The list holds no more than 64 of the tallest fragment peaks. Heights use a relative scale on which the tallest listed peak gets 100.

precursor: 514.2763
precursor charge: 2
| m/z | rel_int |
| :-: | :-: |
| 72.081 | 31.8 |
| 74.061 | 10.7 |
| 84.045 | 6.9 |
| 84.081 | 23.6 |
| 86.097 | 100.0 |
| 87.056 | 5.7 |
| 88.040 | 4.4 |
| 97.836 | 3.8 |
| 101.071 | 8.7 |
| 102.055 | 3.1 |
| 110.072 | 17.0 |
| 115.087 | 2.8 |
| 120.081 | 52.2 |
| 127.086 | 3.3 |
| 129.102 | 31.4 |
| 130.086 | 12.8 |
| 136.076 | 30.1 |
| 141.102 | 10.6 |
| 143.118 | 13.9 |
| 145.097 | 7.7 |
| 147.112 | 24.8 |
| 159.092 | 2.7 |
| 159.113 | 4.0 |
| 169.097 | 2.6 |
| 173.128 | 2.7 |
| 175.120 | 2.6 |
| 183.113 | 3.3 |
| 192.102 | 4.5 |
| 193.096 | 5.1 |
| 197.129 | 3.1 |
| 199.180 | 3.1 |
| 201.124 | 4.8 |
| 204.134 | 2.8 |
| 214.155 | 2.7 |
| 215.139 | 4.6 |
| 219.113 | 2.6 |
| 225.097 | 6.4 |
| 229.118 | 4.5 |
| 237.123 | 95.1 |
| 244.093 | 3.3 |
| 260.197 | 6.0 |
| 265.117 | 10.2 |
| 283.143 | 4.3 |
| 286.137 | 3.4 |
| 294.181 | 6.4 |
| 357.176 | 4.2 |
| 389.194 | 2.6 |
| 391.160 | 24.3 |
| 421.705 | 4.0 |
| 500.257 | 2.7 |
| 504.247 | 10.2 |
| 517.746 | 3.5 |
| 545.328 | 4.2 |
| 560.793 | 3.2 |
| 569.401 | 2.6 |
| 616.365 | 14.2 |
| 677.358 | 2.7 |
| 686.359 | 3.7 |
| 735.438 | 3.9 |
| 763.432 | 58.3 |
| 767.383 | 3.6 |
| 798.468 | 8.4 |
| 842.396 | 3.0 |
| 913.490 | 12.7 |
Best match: TYFAD[Carbamidomethyl]ILK
ID confidence: 0.75
Precursor neutral mass: 1026.538 Da
Fragment matches: 86.097 is Imm-L/I | 237.123 is a2 | 763.432 is y6 | 120.081 is Imm-F | 129.102 is y1-18 | 136.076 is Imm-Y | 147.112 is y1 | 391.160 is internal-FAD[Carbamidomethyl] | 84.081 is Imm-K-17 | 616.365 is y5 | 130.086 is y1-17 | 74.061 is a1 | 265.117 is b2 | 504.247 is internal-FAD[Carbamidomethyl]I | 260.197 is y2 | 357.176 is internal-AD[Carbamidomethyl]I | 545.328 is y4 | 286.137 is internal-D[Carbamidomethyl]I | 244.093 is internal-AD[Carbamidomethyl] | 219.113 is internal-FA

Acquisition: Species sampled: Flavobacterium johnsoniae. Experimental condition: strain: CJ1827 (streptomycin-resistant derivative of ATCC 17061); material: cell lysate; medium: Casitone Yeast Extract (CYE); extract: anti-GFP co-immunoprecipitation after DSSO cross-linking. Enzyme: trypsin. MS instrument: Q Exactive Plus. Multiply charged fragments may be listed at their singly charged m/z, since the data were charge-deconvoluted.